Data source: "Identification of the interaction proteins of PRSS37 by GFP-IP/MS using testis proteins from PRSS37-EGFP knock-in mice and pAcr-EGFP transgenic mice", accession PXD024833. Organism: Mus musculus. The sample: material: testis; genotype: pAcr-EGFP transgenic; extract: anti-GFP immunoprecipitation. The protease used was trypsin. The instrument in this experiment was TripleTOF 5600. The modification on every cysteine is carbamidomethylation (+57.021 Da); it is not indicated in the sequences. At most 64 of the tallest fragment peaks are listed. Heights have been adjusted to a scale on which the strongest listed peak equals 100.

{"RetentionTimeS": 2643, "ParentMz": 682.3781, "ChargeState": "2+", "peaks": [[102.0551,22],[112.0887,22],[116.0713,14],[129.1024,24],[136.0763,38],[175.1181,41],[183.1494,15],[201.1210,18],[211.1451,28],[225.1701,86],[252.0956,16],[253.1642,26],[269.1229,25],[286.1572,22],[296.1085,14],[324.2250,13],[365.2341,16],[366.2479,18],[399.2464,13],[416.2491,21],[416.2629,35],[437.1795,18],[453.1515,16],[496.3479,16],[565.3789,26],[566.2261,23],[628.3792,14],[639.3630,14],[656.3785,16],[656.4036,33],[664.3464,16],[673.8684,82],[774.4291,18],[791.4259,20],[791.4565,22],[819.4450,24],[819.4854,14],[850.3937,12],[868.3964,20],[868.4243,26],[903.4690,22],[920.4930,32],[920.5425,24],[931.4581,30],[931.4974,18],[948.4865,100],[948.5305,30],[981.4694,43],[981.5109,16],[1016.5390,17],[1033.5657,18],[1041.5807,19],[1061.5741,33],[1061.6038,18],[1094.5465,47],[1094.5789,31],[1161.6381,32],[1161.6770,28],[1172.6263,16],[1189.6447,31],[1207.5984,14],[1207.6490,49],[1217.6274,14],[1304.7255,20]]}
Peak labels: 175.1181 [y1], 416.2629 [y3], 868.3964 [y6], 981.4694 [y7], 1094.5789 [y8], 1207.6490 [y9], 656.4036 [b5], 819.4450 [b6], 948.4865 [b7], 1061.5741 [b8], 1189.6447 [b9], 850.3937 [y6-H2O], 253.1642 [b2-NH3], 366.2479 [b3-NH3], 639.3630 [b5-NH3], 931.4581 [b7-NH3], 1172.6263 [b9-NH3], 791.4565 [a6], 1161.6381 [a9], 673.8684 [precursor-NH3²⁺], 566.2261 [internal-LCYE], 102.0551 [Imm-E], 136.0763 [Imm-Y]
Top candidate: RLILCYEIQR [0.99]
PTMs: only the fixed ones
Molecular formula: C60H102N18O16S
Mass error: -1.9 ppm
Explained intensity: 47%
Bond coverage: 9 of 9
From protein: Serine/threonine-protein kinase MRCK beta (Cdc42bpb, Q7TT50)
Taxon: Mus musculus
Precursor neutral mass: 1362.742 Da
Order taken from the database: none